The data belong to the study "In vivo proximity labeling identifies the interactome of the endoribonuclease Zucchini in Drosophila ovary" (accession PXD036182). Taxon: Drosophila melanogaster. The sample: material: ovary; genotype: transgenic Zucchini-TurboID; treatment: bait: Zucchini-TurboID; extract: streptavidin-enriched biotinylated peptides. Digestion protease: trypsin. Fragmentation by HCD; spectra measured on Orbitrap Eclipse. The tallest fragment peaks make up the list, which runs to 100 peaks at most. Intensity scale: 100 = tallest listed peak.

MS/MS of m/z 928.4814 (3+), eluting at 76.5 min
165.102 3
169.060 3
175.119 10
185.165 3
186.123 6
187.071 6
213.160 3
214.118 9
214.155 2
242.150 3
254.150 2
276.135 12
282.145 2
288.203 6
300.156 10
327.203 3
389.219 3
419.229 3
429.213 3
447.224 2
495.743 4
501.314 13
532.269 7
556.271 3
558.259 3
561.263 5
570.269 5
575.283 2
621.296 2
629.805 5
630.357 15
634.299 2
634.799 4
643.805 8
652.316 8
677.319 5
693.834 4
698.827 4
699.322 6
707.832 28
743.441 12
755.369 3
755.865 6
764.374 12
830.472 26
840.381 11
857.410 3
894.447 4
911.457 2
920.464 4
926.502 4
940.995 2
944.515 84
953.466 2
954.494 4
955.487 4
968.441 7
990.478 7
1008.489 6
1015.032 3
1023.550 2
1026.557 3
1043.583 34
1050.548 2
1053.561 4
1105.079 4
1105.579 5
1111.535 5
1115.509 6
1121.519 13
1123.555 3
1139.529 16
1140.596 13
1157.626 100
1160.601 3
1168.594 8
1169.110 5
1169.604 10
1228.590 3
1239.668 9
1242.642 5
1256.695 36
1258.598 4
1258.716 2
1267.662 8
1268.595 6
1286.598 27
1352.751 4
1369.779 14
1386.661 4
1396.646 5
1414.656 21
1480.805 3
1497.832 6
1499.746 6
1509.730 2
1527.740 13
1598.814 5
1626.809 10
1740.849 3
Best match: EGLFQYRNMFQLVNVNSLENVIR (confidence 99%)
Modifications: none
Elemental formula: C124H195N35O36S
Calculated monoisotopic mass: 2782.4225 Da
Backbone bonds with an ion: 20 of 22
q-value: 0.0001
Protein match: Eukaryotic translation initiation factor 3 subunit A (eIF3a, Q9VN25)
Position in protein: 71-93
Measured neutral mass: 2782.422 Da
Residues whose order the peaks leave open: E1-G2, N20-V21
Fragment ions: b2-H2O 169.060; y1 175.119; internal-LV-CO 185.165; internal-VN-CO 186.123; b2 187.071; internal-LV 213.160; internal-VN 214.118; internal-QL-CO 214.155; internal-QL 242.150; internal-FQ 276.135; b3-H2O 282.145; y2 288.203; b3 300.156; internal-LVN 327.203; internal-LFQ 389.219; a4 419.229; b4-H2O 429.213; b4 447.224; b8-H2O²⁺ 495.743; y4 501.314; b5-NH3 558.259; b9-H2O²⁺ 561.263; b9²⁺ 570.269; b5 575.283; y5 630.357; b10-H2O²⁺ 634.799; b10²⁺ 643.805; b11-H2O²⁺ 698.827; b11-NH3²⁺ 699.322; b11²⁺ 707.832; y6 743.441; b12-H2O²⁺ 755.369; b12-NH3²⁺ 755.865; b12²⁺ 764.374; y7 830.472; b7 894.447; b15-H2O²⁺ 911.457; b15²⁺ 920.464; y8-H2O 926.502; y8 944.515; b8-H2O 990.478; b8 1008.489; y17-NH3²⁺ 1015.032; y17²⁺ 1023.550; y9-NH3 1026.557; y9 1043.583; y18²⁺ 1105.079; y18²⁺ 13C 1105.579; a9 1111.535; b9-H2O 1121.519; b9 1139.529; y10-NH3 1140.596; y10 1157.626; y19-NH3²⁺ 1160.601; y19²⁺ 1169.110; y19²⁺ 13C 1169.604; y11-NH3 1239.668; y20²⁺ 1242.642; y11 1256.695; a10 1258.598; b10-H2O 1268.595; b10 1286.598; y12-NH3 1352.751; y12 1369.779; a11 1386.661; b11-H2O 1396.646; b11 1414.656; y13-NH3 1480.805; y13 1497.832; a12 1499.746; b12-H2O 1509.730; b12 1527.740; a13 1598.814; b13 1626.809; b14 1740.849